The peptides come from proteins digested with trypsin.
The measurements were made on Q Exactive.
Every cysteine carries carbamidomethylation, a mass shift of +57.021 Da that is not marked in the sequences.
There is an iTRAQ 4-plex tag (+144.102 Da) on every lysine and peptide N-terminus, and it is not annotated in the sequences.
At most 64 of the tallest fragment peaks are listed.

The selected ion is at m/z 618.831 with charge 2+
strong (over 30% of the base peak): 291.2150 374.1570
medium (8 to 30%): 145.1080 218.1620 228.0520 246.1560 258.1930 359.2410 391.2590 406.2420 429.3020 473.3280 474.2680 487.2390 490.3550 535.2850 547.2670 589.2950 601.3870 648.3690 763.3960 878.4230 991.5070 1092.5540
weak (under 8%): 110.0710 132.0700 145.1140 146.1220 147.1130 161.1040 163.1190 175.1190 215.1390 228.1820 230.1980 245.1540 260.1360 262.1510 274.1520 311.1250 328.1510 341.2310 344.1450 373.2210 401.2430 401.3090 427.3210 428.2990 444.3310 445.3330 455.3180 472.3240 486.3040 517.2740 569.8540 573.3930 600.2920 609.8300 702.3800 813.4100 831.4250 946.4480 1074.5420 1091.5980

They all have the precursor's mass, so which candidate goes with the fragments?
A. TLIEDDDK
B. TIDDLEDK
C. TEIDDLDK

B, namely TIDDLEDK.

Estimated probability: 99%
Peak assignments:
y1: 291.2150
b4: 589.2950
whole tag: 145.1080
b1: 246.1560
y4: 648.3690
y2: 406.2420
b3: 474.2680
y5: 763.3960
b2: 359.2410
a1: 218.1620
y6: 878.4230
y7: 991.5070
y3: 535.2850
b7: 946.4480
b5: 702.3800
y3-H2O: 517.2740
b2-H2O: 341.2310
b6: 831.4250
precursor-H2O++: 609.8300
b6-H2O: 813.4100
internal IDD: 344.1450